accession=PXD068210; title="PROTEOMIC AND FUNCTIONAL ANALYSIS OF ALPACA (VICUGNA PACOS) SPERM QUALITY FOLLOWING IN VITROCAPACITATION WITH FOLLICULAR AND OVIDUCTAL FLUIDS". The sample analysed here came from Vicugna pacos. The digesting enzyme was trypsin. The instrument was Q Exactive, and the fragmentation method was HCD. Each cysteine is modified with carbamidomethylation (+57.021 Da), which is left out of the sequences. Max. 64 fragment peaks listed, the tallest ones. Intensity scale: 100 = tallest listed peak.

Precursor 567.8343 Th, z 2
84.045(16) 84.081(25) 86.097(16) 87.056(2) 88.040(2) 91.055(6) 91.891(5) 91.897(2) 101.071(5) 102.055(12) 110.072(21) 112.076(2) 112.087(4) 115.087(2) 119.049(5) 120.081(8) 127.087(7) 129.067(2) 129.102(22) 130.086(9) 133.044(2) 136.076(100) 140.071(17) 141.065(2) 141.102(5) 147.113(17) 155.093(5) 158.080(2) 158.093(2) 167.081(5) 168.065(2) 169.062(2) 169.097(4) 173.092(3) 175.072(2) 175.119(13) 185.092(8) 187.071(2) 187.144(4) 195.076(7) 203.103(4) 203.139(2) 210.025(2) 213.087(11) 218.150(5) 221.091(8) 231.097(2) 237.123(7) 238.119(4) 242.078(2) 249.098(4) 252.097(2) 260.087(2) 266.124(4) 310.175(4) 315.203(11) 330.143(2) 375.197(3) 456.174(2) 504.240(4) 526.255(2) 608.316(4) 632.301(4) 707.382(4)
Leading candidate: HQQTLVIPAK (very strong, 99%)
Modifications: none
Error: -1.4 ppm
Intensity explained: 34%
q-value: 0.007
Protein: Complement C3 (C3, A0A6I9IV73)
Residues: 883-892
Marked peaks: Imm-Q-NH3 (84.05), Imm-K-NH3 (84.08), Imm-L/I (86.10), Imm-Q (101.07), Imm-H (110.07), y1-H2O (129.10), y1-NH3 (130.09), y1 (147.11), y2 (218.15), b2-NH3 (249.10), b2 (266.12), y3 (315.20), b5 (608.32), b6 (707.38)